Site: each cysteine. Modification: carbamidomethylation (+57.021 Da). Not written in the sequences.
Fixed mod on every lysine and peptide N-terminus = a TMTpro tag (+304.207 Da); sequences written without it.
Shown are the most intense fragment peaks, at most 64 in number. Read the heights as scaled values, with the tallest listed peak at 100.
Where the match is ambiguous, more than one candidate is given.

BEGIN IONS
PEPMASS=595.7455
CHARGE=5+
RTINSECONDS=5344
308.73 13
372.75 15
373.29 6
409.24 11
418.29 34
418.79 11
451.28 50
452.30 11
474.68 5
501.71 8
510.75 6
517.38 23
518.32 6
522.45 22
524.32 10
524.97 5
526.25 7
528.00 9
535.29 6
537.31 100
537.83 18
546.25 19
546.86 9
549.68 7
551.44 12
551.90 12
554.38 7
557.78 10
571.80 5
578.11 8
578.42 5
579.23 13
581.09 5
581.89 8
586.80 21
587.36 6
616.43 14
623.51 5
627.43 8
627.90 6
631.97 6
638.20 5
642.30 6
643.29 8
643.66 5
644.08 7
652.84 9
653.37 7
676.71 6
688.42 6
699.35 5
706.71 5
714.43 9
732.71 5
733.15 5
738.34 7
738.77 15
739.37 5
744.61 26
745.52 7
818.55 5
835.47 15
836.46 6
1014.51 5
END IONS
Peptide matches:
1) IVVQPLDAEQTTASGLVIPDTAK, 99%
Mods: only the fixed ones
Molecular formula: C120[13C]14H226N28[15N]4O42
Precursor error: +0.9 ppm
Bonds covered: 12 of 22
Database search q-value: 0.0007
Source protein: Co-chaperonin GroES (groES, A0A291QE72)
Position in protein: 17-39
Organism: Streptomyces formicae
Observed mass: 2973.691 Da
Order not shown by the fragments: P5-T12, S14-L16, V17-I18
Peak assignments:
y1: 451.28
y2: 522.45
y3: 623.51
y4: 738.34
y5: 835.47
y7^2+: 524.32
y10^2+: 652.84
y11^2+: 688.42
b1: 418.29
b2: 517.38
b3: 616.43
b3^2+: 308.73
b4: 744.61
b4^2+: 372.75
y1 13C: 452.30
b2 13C: 518.32
b4 13C: 745.52
y5 13C: 836.46

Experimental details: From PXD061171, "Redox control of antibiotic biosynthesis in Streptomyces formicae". The sample under study is from Streptomyces formicae. Recorded for this sample: material: whole-cell biomass; medium: SFM agar; time: 5 days growth. Digestion: trypsin. Precursors were fragmented using CID; instrument: Orbitrap Eclipse. Fragment masses are of low resolution, good to about 0.5 m/z.